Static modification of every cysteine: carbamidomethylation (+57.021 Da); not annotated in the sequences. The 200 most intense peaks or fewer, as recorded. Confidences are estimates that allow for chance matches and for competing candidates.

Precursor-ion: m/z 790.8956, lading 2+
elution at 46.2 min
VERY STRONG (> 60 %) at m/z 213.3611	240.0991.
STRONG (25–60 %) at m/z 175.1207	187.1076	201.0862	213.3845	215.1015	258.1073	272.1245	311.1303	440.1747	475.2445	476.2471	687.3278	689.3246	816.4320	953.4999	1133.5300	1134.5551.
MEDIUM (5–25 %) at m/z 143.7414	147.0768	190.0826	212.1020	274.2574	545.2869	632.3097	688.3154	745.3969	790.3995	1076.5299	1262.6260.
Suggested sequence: DVDGQLHALSPICR
Est. probability: 99%
Alternative assignments: none in contention
Monoisotopic mass: 1579.7777 Da | Explained intensity: 33% | Cleavages seen: 7 of 13 | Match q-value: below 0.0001 | Stretches of unproven order: D1-V2, D3-L6, P11-C13
Peaks accounted for: {"953.4999": "y8", "816.4320": "y7", "475.2445": "b9^2", "187.1076": "a2", "175.1207": "y1", "272.1245": "internal VDG", "215.1015": "b2", "745.3969": "y6", "632.3097": "y5", "545.2869": "y4"}

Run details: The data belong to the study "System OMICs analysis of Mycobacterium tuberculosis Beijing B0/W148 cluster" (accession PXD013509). The sample was prepared from Mycobacterium tuberculosis. The sample: material: cells; medium: Middlebrook 7H9 with OADC; extract: whole-cell lysate, in-gel trypsin digest. Digestion protease: trypsin. Mass spectrometer used: Q Exactive.